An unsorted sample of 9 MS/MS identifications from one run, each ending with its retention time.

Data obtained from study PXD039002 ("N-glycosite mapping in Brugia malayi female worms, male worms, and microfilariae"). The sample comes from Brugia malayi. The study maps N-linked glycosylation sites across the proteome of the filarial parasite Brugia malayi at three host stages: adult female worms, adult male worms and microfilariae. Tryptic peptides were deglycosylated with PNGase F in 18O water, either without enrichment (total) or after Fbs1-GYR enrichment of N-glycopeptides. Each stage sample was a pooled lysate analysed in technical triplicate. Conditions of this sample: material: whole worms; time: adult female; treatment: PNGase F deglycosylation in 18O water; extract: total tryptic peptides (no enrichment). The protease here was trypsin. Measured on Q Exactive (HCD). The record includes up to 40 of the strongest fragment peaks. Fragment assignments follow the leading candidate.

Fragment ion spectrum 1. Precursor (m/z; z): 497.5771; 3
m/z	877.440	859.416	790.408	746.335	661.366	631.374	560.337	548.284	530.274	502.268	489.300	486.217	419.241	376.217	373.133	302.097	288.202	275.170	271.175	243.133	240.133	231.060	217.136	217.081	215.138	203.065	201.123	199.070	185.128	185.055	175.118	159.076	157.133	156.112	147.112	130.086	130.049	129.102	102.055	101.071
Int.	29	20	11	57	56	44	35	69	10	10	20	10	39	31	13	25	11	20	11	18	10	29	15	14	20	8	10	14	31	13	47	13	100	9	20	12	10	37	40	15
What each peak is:
- y_1+, 175.118
- y_2+, 288.202
- y_3+, 419.241
- y_4+, 548.284
- y_5+, 661.366
- y_6+, 790.408
- y_7+, 877.440
- b_2+, 185.128
- b_5+, 486.217
- y_2-NH3+, 271.175
- y_4-H2O+, 530.274
- a_2+, 157.133
- SE-H2O internal, 199.070
- DD-CO internal, 203.065
- EL-CO internal, 215.138
- SE internal, 217.081
- DD internal, 231.060
- EL internal, 243.133
- DDA internal, 302.097
- imm. Q, 101.071
- imm. E, 102.055
Interpretation: AIDDAQSELEMLR (0.99)
Retention time: 78.7 min

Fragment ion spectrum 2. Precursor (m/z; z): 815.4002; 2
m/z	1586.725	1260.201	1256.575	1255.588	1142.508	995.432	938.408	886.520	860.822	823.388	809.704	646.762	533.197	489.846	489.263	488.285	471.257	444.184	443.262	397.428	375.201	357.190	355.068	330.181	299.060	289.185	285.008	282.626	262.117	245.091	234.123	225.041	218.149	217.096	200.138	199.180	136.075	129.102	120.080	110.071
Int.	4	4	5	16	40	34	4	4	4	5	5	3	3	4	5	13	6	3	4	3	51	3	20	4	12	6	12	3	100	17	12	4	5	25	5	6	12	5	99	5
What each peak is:
- y_2+, 218.149
- y_3+, 289.185
- y_5+, 489.263
- y_8+, 823.388
- y_9+, 938.408
- y_10+, 995.432
- y_11+, 1142.508
- y_12+, 1255.588
- b_2+, 262.117
- b_3+, 375.201
- b_4+, 488.285
- y_1-H2O+, 129.102
- y_2-H2O+, 200.138
- b_2-NH3+, 245.091
- b_3-H2O+, 357.190
- b_4-NH3+, 471.257
- a_2+, 234.123
- imm. F, 120.080
- imm. Y, 136.075
Interpretation: FNLLFGN[Deamidated]GNYAEAAK (0.98)
Retention time: 93.7 min

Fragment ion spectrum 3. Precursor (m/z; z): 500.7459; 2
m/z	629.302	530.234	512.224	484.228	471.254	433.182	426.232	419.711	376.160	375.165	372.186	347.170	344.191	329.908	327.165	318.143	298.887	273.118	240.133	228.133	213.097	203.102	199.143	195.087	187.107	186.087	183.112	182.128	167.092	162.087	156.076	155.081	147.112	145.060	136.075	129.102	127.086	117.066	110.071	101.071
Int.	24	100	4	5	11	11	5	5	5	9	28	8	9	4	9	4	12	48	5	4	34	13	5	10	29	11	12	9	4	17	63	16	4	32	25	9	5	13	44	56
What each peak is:
- y_1+, 156.076
- y_2+, 213.097
- y_3+, 376.160
- y_4+, 433.182
- y_5+, 530.234
- y_6+, 629.302
- b_2+, 145.060
- b_3+, 273.118
- b_4+, 372.186
- b_5+, 471.254
- y_2-H2O+, 195.087
- a_2+, 117.066
- a_4+, 344.191
- PG-CO internal, 127.086
- PG internal, 155.081
- GQ internal, 186.087
- VV internal, 199.143
- QV internal, 228.133
- PGY internal, 318.143
- PGYG internal, 375.165
- imm. Q, 101.071
- imm. H, 110.071
- imm. Y, 136.075
Interpretation: SGQVVPGYGH (0.99)
Retention time: 36.8 min

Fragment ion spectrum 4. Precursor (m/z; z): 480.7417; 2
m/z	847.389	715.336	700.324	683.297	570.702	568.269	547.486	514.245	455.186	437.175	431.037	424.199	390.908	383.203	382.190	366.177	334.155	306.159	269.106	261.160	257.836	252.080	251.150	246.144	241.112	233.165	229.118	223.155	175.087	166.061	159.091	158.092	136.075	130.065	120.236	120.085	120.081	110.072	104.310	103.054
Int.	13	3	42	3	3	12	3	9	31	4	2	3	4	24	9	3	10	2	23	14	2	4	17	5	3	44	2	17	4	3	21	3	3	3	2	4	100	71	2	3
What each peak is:
- y_2+, 246.144
- y_3+, 383.203
- y_4+, 514.245
- y_5+, 700.324
- y_6+, 847.389
- y_6++, 424.199
- b_2+, 261.160
- b_5+, 715.336
- y_2-NH3+, 229.118
- y_3-NH3+, 366.177
- y_5-NH3+, 683.297
- a_2+, 233.165
- HL-CO internal, 223.155
- MH-CO internal, 241.112
- HL internal, 251.150
- MH internal, 269.106
- FW-CO internal, 306.159
- FW internal, 334.155
- MHL internal, 382.190
- WMH internal, 455.186
- WMHL internal, 568.269
- imm. H, 110.072
- imm. F, 120.081
- imm. W, 159.091
Interpretation: IFWMHLN (0.99)
Retention time: 86.3 min

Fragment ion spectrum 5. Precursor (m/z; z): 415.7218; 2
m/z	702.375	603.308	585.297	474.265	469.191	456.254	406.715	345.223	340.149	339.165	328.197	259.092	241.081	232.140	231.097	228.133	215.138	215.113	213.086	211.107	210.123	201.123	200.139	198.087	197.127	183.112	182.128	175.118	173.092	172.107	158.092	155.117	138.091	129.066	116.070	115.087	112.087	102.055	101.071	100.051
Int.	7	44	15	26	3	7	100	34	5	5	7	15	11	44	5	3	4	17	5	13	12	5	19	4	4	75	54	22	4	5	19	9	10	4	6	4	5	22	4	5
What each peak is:
- y_1+, 175.118
- y_2+, 232.140
- y_3+, 345.223
- y_4+, 474.265
- y_5+, 603.308
- y_6+, 702.375
- b_2+, 228.133
- y_1-NH3+, 158.092
- y_2-NH3+, 215.113
- y_3-NH3+, 328.197
- y_4-H2O+, 456.254
- y_5-H2O+, 585.297
- b_2-H2O+, 210.123
- b_2-NH3+, 211.107
- b_3-H2O+, 339.165
- b_3-NH3+, 340.149
- b_4-NH3+, 469.191
- a_1+, 101.071
- a_2+, 200.139
- precursor-H2O++, 406.715
- EE-CO internal, 231.097
- EE-H2O internal, 241.081
- EE internal, 259.092
- imm. E, 102.055
- imm. R-NH3, 112.087
Interpretation: QVEELGR (0.99)
Retention time: 26.0 min

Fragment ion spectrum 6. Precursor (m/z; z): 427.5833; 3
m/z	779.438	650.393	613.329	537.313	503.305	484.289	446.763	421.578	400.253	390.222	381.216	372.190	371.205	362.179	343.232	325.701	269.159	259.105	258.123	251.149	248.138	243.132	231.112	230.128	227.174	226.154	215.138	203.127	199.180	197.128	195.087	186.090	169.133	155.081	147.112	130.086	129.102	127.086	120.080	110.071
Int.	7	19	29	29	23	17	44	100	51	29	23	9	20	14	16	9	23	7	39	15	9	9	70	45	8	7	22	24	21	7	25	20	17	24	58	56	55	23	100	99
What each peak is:
- y_1+, 147.112
- y_3+, 343.232
- y_4+, 400.253
- y_5+, 537.313
- y_5++, 269.159
- y_6+, 650.393
- y_6++, 325.701
- y_7+, 779.438
- y_7++, 390.222
- y_8++, 446.763
- y_9++, 503.305
- y_1-H2O+, 129.102
- y_1-NH3+, 130.086
- y_7-H2O++, 381.216
- b_2-H2O+, 258.123
- b_2-NH3+, 259.105
- b_3-H2O+, 371.205
- b_3-NH3+, 372.190
- b_4-H2O+, 484.289
- b_5-H2O+, 613.329
- a_2+, 248.138
- precursor-H2O+++, 421.578
- GP-CO internal, 127.086
- GP internal, 155.081
- PV-CO internal, 169.133
- HG internal, 195.087
- PV internal, 197.128
- LL-CO internal, 199.180
- LE-CO internal, 215.138
- LL internal, 227.174
- LE internal, 243.132
- IH internal, 251.149
- imm. H, 110.071
- imm. F, 120.080
Interpretation: QFLLEIHGPVK (0.99)
Retention time: 69.4 min

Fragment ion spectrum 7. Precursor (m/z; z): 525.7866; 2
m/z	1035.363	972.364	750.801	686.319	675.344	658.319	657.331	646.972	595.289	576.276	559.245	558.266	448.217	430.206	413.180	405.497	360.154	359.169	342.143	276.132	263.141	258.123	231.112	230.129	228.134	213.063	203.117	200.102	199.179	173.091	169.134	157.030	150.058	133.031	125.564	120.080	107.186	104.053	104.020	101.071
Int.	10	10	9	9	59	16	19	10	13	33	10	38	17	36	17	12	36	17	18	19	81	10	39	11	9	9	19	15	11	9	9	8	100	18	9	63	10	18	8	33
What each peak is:
- y_1+, 150.058
- y_2+, 263.141
- b_2+, 276.132
- b_4+, 448.217
- b_5+, 576.276
- b_6+, 675.344
- b_2-H2O+, 258.123
- b_3-H2O+, 359.169
- b_3-NH3+, 360.154
- b_4-H2O+, 430.206
- b_5-H2O+, 558.266
- b_5-NH3+, 559.245
- b_6-H2O+, 657.331
- b_6-NH3+, 658.319
- a_1+, 101.071
- TA internal, 173.091
- AQ internal, 200.102
- QV internal, 228.134
- imm. M, 104.053
- imm. F, 120.080
Interpretation: QFTAQVIIM (0.99)
Retention time: 96.6 min

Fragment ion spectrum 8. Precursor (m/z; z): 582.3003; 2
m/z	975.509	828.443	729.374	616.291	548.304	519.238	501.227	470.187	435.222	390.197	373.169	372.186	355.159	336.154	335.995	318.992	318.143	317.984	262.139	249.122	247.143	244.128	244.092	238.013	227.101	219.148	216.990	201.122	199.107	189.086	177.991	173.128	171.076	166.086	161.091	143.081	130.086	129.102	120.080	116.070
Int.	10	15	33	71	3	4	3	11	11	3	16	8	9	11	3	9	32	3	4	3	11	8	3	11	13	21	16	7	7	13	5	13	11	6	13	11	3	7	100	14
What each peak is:
- y_2+, 262.139
- y_3+, 390.197
- y_4+, 519.238
- y_5+, 616.291
- y_6+, 729.374
- y_7+, 828.443
- y_8+, 975.509
- b_2+, 189.086
- b_3+, 336.154
- b_4+, 435.222
- b_5+, 548.304
- y_1-H2O+, 129.102
- y_1-NH3+, 130.086
- y_2-H2O+, 244.128
- y_3-H2O+, 372.186
- y_3-NH3+, 373.169
- y_4-H2O+, 501.227
- b_2-H2O+, 171.076
- b_3-H2O+, 318.143
- a_2+, 161.091
- PE-CO internal, 199.107
- FV-CO internal, 219.148
- PE internal, 227.101
- QN[Deamidated] internal, 244.092
- FV internal, 247.143
- TF internal, 249.122
- PEQ internal, 355.159
- PEQN[Deamidated] internal, 470.187
- imm. F, 120.080
Interpretation: STFVLPEQN[Deamidated]K (0.99)
Retention time: 54.3 min

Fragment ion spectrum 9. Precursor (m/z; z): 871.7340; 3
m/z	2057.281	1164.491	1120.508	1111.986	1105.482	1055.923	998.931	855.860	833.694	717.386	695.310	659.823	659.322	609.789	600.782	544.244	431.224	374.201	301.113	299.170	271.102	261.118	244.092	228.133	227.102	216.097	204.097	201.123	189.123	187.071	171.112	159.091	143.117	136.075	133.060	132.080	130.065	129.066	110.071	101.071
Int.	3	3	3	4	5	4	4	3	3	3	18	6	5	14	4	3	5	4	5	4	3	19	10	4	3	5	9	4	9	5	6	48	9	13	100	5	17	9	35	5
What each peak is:
- y_1+, 133.060
- y_2+, 204.097
- y_3+, 261.118
- y_4+, 374.201
- y_5+, 431.224
- b_2+, 244.092
- b_3+, 301.113
- b_7+, 695.310
- b_11+, 1105.482
- b_12++, 609.789
- b_13++, 659.322
- y_2-NH3+, 187.071
- b_11-H2O++, 544.244
- b_12-H2O++, 600.782
- b_21-NH3++, 1111.986
- a_2+, 216.097
- GA internal, 129.066
- GI-CO internal, 143.117
- GI internal, 171.112
- SL internal, 201.123
- PE internal, 227.102
- GGI internal, 228.133
- GIGA internal, 299.170
- imm. Q, 101.071
- imm. H, 110.071
- imm. Y, 136.075
- imm. W, 159.091
- b_13++ iso1, 659.823
Interpretation: DQGGIHSPPESLVYDGENTWGIGAN (0.99)
Retention time: 98.0 min